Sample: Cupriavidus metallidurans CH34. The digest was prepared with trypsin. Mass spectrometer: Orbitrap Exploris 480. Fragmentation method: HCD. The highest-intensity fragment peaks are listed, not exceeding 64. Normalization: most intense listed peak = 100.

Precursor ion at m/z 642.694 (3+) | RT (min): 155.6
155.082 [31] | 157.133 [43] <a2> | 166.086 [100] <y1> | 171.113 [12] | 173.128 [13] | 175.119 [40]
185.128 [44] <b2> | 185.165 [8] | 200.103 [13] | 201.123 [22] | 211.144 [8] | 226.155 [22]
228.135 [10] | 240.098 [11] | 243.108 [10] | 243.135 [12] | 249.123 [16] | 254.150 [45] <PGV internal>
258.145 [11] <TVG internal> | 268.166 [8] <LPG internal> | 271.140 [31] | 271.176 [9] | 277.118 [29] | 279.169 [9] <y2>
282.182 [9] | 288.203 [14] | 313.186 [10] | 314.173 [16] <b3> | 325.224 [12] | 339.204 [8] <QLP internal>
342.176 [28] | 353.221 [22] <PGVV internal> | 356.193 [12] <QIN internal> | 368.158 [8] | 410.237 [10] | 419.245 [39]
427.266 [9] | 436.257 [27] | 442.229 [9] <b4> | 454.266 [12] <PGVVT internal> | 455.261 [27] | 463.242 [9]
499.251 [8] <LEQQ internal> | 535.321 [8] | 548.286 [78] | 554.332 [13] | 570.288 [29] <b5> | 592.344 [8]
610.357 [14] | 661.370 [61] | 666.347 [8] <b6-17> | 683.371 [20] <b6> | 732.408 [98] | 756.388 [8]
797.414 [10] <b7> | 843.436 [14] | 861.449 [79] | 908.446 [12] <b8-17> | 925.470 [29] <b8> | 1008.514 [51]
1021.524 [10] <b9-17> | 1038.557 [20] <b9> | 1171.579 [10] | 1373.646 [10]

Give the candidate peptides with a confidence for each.
ALEQQINQLPGVVTVGLF
Match confidence: almost certain

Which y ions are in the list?
y1 and y2.

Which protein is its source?
Ribose-5-phosphate isomerase A (cbbI2, Q1LLK9), residues 190 to 207.

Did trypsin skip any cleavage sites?
None.

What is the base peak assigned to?
m/z 166.086 = y1; the last residue (F), charge 1+.